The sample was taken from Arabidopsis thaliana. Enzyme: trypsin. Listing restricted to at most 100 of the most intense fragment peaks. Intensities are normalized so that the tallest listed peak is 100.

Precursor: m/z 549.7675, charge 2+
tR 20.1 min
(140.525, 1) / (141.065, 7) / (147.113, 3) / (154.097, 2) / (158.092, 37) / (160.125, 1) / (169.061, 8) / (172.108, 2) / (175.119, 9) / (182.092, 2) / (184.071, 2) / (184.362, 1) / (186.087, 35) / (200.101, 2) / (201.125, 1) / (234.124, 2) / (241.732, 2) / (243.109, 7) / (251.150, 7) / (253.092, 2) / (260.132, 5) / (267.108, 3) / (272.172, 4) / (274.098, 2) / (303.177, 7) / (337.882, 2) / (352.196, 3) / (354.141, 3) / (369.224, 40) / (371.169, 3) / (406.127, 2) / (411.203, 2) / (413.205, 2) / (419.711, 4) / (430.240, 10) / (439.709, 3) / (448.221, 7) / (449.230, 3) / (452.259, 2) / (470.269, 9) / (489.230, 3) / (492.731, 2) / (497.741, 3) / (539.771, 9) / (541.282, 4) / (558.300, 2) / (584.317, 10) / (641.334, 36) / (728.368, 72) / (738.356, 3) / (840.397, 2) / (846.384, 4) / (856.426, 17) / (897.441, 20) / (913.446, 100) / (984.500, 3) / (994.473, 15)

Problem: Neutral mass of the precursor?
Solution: First m/z − 1.00728, then × 2: 1097.520 Da.

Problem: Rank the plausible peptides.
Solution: NAGQSGNTPPR
Probability correct: 0.99

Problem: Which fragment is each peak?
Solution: 175.119 -> y1, 272.172 -> y2, 369.224 -> y3, 470.269 -> y4, 584.317 -> y5, 641.334 -> y6, 728.368 -> y7, 856.426 -> y8, 913.446 -> y9, 186.087 -> b2, 243.109 -> b3, 371.169 -> b4, 352.196 -> y3-17, 452.259 -> y4-18, 419.711 -> y8-18(2+), 448.221 -> y9-18(2+), 169.061 -> b2-17, 354.141 -> b4-17, 158.092 -> a2